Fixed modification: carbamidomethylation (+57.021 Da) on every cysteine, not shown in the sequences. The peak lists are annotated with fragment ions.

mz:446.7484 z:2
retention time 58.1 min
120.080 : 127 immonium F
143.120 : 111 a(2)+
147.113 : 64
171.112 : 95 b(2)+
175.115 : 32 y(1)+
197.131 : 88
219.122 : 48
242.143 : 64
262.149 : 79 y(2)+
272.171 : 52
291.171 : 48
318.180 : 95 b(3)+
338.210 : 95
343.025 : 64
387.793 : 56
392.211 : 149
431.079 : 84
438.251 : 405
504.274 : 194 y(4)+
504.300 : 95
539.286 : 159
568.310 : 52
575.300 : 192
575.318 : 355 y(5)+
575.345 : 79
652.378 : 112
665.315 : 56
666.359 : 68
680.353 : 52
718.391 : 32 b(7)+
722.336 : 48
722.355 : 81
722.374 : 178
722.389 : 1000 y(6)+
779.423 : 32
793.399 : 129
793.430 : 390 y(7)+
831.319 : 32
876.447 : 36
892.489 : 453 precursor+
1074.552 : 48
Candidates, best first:
1. VAFAELSR (confidence 99%)
Calculated monoisotopic mass: 891.4814 Da | Precursor error: +0.9 ppm | Intensity explained: 53% | Bond coverage: 6 of 7 | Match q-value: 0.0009 | Organism: Fasciola hepatica | Neutral mass: 891.482 Da | Stretches of unproven order: E5-L6

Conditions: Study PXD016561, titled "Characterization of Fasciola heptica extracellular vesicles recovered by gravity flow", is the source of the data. The sample material stems from Fasciola hepatica. The sample: material: extracellular vesicles from excretory-secretory products; time: adult stage, 5 h culture; extract: gravity flow dialysis isolation. Proteins were digested with trypsin.